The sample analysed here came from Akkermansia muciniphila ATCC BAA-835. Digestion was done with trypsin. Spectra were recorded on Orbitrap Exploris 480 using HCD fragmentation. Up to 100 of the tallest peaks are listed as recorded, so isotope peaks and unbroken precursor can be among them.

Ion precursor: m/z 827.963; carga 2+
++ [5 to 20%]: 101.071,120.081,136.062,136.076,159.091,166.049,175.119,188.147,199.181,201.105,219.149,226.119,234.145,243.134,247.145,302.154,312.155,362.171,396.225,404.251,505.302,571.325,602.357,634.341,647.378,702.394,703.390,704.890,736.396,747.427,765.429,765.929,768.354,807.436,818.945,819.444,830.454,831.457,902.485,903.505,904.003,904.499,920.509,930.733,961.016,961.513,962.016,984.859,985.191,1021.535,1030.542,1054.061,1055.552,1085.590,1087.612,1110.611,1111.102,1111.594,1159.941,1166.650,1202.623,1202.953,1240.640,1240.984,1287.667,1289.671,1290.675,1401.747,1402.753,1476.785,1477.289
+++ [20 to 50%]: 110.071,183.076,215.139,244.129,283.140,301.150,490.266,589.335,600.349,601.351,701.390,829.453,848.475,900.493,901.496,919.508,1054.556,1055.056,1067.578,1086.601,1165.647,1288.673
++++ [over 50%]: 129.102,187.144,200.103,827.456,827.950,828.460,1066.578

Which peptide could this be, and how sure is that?
VFDKVFATLETGLSK
Estimated probability: 90%
Not ruled out: none found

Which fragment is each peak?
129.102 -> y1-H2O, 1066.578 -> y10, 589.335 -> b5, 1165.647 -> y11, 919.508 -> y9, 901.496 -> y9-H2O, 1067.578 -> y10 13C, 848.475 -> y8, 490.266 -> b4, 902.485 -> y9-NH3, 120.081 -> Imm-F, 505.302 -> y5, 571.325 -> b5-H2O, 1166.650 -> y11 13C, 634.341 -> y6, 219.149 -> a2, 234.145 -> y2, 362.171 -> b3, 736.396 -> b6, 819.444 -> parent-NH3++, 747.427 -> y7, 404.251 -> y4, 920.509 -> y9 13C, 647.378 -> y12++, 818.945 -> parent-H2O++, 807.436 -> b7, 247.145 -> b2, 704.890 -> y13++

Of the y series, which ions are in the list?
y2, y4, y5, y6, y7, y8, y9, y10, y11, y12 and y13.

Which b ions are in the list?
b2, b3, b4, b5, b6 and b7.

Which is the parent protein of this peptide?
site-specific DNA-methyltransferase (adenine-specific) (Amuc_1915, B2UNL2), residues 118 to 132.

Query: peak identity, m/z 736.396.
m/z 736.396 is identified as b6, representing the first 6 residues (VFDKVF), charge 1+.